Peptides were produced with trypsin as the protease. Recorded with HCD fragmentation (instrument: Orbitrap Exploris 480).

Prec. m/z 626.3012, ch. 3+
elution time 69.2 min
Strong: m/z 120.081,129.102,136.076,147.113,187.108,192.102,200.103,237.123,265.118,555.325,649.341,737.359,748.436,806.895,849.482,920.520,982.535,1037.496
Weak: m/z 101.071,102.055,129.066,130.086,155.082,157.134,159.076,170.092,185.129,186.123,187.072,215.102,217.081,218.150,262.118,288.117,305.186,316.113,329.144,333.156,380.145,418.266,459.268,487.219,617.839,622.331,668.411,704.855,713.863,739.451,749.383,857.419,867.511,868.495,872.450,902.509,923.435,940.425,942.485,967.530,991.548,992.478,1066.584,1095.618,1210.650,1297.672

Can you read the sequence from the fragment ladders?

Since the precursor at m/z 626.3012 has charge 3+, its neutral mass is 1875.882 Da.

The y series goes from the C-terminus, and its starting value is water plus a proton (19.018):
y1 147.113: +128.095 = K
y2 218.150: +71.037 = A
y3 305.186: +87.036 = S
y4 418.266: +113.080 = L/I
y5 555.325: +137.059 = H
y6 668.411: +113.086 = L/I
y7 739.451: +71.040 = A
y8 867.511: +128.060 = Q
y9 982.535: +115.024 = D
y10 1095.618: +113.083 = L/I
y11 1210.650: +115.032 = D
y12 1297.672: +87.022 = S
Whole peptide (MH+) minus the last y ion: 579.22 = a gap, not read here

b series read N-terminus first; origin at a proton (1.007):
b2 265.118: +264.111 = tentatively T + Y, order unknown
b3 380.145: +115.027 = D

From b 380.145, y 1297.672 and the neutral mass: 200.08 = tentatively A + E, order unknown

Combined: <gap 264.111>D<gap 200.08>SDLDQALHLSAK. These steps give only the mass of each gap. L = Leu or Ile.

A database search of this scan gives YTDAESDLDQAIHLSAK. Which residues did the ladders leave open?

YT weighs 264.111, for the gap of 264.111.
AE weighs 200.080, for the gap of 200.08.
The peptide's calculated mass is 1875.885 Da.

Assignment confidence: confident, 99%
Ions assigned:
m/z 101.071: imm(Q)
m/z 102.055: imm(E)
m/z 129.102: y1-H2O
m/z 130.086: y1-NH3
m/z 136.076: imm(Y)
m/z 147.113: y1
m/z 157.134: int(AI-CO)
m/z 159.076: int(SA)
m/z 185.129: int(AI)
m/z 187.072: int(DA)
m/z 200.103: int(QA)
m/z 217.081: int(TD)
m/z 218.150: y2
m/z 237.123: a2
m/z 265.118: b2
m/z 288.117: int(TDA)
m/z 305.186: y3
m/z 316.113: int(DAE)
m/z 380.145: b3
m/z 418.266: y4
m/z 555.325: y5
m/z 649.341: y12²⁺
m/z 668.411: y6
m/z 704.855: y13-H2O²⁺
m/z 713.863: y13²⁺
m/z 739.451: y7
m/z 749.383: y14²⁺
m/z 806.895: y15²⁺
m/z 857.419: y16²⁺
m/z 867.511: y8
m/z 982.535: y9
m/z 1095.618: y10
m/z 1210.650: y11
m/z 1297.672: y12
Looks chimeric with: DVNWDYVQGR, 2+, precursor 626.29. Ions: b2 215.102, b3 329.144, y4 459.268, y5 622.331, y6 737.359, y7 923.435